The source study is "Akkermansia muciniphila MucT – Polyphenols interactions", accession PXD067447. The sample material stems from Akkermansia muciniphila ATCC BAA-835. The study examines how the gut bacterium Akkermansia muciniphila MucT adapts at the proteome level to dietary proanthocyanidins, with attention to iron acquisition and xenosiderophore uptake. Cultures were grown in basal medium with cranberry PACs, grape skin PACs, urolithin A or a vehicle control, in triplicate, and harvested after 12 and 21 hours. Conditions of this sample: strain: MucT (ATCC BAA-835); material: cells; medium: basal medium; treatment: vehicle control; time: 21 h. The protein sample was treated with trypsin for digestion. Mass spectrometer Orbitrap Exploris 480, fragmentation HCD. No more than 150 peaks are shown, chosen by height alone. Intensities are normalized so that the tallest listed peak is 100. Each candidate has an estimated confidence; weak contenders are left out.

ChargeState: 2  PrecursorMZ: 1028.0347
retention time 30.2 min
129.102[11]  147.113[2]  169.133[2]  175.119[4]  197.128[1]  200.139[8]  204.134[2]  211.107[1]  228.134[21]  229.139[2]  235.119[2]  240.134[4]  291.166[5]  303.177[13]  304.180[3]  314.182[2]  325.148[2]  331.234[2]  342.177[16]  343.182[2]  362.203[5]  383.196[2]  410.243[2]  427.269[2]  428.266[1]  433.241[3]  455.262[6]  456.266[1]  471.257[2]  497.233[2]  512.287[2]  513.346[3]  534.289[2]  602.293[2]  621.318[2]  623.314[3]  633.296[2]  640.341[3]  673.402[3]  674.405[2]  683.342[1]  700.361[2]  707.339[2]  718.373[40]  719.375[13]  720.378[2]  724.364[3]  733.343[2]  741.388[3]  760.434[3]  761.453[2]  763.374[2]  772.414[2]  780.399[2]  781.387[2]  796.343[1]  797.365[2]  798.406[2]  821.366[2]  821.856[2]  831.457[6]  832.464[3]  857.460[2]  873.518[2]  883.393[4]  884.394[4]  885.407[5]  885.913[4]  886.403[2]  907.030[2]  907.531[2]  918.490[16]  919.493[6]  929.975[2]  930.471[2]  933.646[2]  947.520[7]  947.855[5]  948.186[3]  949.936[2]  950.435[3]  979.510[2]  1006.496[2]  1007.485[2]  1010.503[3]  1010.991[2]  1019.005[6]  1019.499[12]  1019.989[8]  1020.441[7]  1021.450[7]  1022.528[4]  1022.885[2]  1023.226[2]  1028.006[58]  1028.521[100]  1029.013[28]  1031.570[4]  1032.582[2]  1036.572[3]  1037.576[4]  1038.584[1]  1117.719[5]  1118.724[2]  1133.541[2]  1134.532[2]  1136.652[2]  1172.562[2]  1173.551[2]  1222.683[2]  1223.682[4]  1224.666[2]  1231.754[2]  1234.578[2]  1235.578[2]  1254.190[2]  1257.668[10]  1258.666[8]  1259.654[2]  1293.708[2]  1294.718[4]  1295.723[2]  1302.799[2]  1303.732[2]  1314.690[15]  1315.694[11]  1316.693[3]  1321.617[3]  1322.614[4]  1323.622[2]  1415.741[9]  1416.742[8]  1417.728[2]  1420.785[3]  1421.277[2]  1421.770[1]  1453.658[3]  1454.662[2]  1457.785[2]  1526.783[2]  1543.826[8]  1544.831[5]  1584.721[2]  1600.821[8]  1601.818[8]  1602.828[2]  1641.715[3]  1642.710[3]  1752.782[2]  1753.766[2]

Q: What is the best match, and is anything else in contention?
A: NLNIGQTGPEISLPSTAASGK (prob. 90%)

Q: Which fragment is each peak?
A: 129.10 y1-H2O, 147.11 y1, 200.14 a2, 204.13 y2, 211.11 b2-NH3, 228.13 b2, 229.14 b2 iso1, 291.17 y3, 314.18 a3, 325.15 b3-NH3, 342.18 b3, 343.18 b3 iso1, 362.20 y4, 427.27 a4, 433.24 y5, 455.26 b4, 456.27 b4 iso1, 512.29 b5, 534.29 y6, 621.32 y7, 623.31 b6-NH3, 640.34 b6, 700.36 y8-H2O, 718.37 y8, 719.38 y8 iso1, 720.38 y8 iso2, 724.36 b7-NH3, 741.39 b7, 780.40 b8-H2O, 781.39 b8-NH3, 798.41 b8, 831.46 y9, 832.46 y9 iso1, 857.46 y18²⁺, 918.49 y10, 919.49 y10 iso1, 1006.50 b10-H2O, 1007.49 b10-NH3, 1031.57 y11, 1032.58 y11 iso1, 1257.67 y13, 1258.67 y13 iso1, 1314.69 y14, 1315.69 y14 iso1, 1316.69 y14 iso2, 1415.74 y15, 1416.74 y15 iso1, 1417.73 b14-NH3, 1526.78 y16-NH3, 1600.82 y17, 1601.82 y17 iso1, 1602.83 y17 iso2

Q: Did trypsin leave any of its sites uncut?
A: Missed sites: 0.

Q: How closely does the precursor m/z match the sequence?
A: Calculated m/z: 1028.0395; error: -4.6 ppm.

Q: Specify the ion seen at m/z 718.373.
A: m/z 718.373 is labelled y8, which refers to the last 8 residues (PSTAASGK), charge 1+.